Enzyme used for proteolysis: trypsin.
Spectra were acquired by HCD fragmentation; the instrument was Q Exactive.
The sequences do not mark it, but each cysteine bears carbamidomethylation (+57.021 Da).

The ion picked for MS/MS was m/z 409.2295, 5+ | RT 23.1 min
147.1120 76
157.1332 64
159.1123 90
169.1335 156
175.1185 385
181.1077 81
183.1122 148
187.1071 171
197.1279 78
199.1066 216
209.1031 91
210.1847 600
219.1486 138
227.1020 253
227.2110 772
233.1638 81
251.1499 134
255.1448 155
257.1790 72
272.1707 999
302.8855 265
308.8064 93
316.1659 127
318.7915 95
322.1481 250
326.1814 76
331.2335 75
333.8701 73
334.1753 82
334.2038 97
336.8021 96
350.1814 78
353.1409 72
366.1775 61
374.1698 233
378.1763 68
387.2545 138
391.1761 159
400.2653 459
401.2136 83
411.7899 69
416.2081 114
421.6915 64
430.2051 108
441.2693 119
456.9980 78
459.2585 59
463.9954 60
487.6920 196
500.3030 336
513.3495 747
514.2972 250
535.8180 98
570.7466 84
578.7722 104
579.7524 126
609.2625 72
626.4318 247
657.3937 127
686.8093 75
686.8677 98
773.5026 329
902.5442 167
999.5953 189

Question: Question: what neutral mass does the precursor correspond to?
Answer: 2041.111 Da, i.e. (m/z − 1.00728) × 5.

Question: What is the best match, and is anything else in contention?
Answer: LNEDHLLHAPEFIIKPR
ID confidence: almost certain
Also possible: none

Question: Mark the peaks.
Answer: 175.1185 is y1 +R, 272.1707 is y2 +P, 400.2653 is y3 +K, 513.3495 is y4 +I, 257.1790 is y4^2+, 626.4318 is y5 +I, 773.5026 is y6 +F, 387.2545 is y6^2+, 902.5442 is y7 +E, 999.5953 is y8 +P, 500.3030 is y8^2+, 333.8701 is y8^3+, 535.8180 is y9^2+ +A, 609.2625 is b5, 255.1448 is y2-NH3, 366.1775 is int DHL, 374.1698 is int PEF

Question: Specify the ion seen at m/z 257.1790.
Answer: At m/z 257.1790 the ion is y4^2+, which denotes the last 4 residues (IKPR), charge 2+.

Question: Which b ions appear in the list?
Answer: b5.

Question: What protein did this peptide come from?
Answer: Myomesin-1 (Myom1, Q62234), residues 249 to 265.